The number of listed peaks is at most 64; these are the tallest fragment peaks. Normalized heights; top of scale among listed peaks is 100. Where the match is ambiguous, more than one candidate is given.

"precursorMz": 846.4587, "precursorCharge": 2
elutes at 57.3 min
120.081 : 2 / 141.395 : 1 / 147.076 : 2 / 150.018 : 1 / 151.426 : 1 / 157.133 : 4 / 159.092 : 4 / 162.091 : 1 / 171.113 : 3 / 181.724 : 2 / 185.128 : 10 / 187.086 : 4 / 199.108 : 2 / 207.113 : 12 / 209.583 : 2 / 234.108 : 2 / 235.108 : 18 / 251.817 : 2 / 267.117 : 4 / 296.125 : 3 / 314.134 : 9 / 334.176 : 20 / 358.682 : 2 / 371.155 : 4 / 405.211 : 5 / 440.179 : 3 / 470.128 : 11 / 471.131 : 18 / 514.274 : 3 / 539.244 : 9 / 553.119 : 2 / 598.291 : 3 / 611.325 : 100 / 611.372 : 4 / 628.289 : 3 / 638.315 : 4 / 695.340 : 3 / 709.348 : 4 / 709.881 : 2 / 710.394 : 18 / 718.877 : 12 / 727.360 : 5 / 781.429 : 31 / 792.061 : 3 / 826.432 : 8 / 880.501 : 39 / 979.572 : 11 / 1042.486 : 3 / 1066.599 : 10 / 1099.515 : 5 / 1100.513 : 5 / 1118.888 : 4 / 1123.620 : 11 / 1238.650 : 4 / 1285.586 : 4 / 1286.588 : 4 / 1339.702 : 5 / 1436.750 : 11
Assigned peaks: y6 = 514.27, y7 = 611.33, y8 = 710.39, y9 = 781.43, y10 = 880.50, y11 = 979.57, y12 = 1066.60, y13 = 1123.62, y14 = 1238.65, y15 = 1339.70, y16 = 1436.75, y16++ = 718.88, b2 = 185.13, y16-H2O++ = 709.88, b8-H2O = 695.34, a2 = 157.13, internal-VA = 171.11, internal-PT = 199.11, internal-PTD-H2O = 296.13, internal-PTD = 314.13, internal-PTDG = 371.16
Candidates:
* ALAPTDGSVVAVPGPAGGR, 0.99
Modifications: none | Elemental formula: C73H122N22O24 | Calculated monoisotopic mass: 1690.9002 Da | Intensity explained: 62% | Bond coverage: 12 of 18 | Species: Candidatus Thiodictyon | Stretches of unproven order: A1-L2, G14-R19

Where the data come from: Derived from Candidatus Thiodictyon syntrophicum str. Cad16. Recorded for this sample: strain: Cad16T; genome: GCA_002813775.1; material: cells from in situ dialysis bag culture; medium: autotrophic Pfennig's medium II; setting: Lake Cadagno chemocline, in situ. The digesting enzyme was trypsin. Spectra were acquired by HCD fragmentation; the instrument was Q Exactive.